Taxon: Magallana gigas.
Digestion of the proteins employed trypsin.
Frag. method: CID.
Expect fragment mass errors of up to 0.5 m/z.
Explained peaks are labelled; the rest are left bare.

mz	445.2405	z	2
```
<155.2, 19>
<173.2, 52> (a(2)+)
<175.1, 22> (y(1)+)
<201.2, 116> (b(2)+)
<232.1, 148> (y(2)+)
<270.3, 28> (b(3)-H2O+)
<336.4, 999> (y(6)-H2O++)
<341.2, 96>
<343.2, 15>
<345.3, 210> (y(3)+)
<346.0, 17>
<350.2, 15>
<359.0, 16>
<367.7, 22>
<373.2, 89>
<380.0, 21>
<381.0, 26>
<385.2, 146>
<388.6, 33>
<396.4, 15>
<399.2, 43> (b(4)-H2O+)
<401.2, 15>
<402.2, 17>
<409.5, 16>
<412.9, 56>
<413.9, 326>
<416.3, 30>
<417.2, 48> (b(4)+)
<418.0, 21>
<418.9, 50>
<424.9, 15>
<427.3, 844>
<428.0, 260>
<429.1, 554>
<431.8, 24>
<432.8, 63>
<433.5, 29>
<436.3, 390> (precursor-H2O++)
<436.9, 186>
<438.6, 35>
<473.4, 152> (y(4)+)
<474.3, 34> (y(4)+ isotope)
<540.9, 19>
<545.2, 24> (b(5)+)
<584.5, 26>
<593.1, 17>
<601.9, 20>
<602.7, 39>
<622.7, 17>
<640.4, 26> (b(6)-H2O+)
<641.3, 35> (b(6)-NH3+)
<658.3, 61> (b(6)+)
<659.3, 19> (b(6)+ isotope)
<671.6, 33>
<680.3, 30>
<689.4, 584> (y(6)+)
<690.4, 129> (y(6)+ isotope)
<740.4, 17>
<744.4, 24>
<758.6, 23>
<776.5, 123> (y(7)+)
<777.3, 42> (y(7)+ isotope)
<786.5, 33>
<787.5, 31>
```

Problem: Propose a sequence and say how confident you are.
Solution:
- LSSEQIGR [99%]

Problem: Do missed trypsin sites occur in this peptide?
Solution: No missed sites.

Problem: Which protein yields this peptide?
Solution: GMP synthase (glutamine-hydrolyzing) (CGI_10025128, K1R7T0), residues 813 to 820 (not unique: other genes encoding it, 2).

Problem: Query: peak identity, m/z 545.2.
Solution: The peak at m/z 545.2 is b(5)+: the first 5 residues (LSSEQ), charge 1+.

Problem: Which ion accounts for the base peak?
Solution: The peak at m/z 336.4 comes from y(6)-H2O++, that is, the last 6 residues (SEQIGR), charge 2+ after loss of water.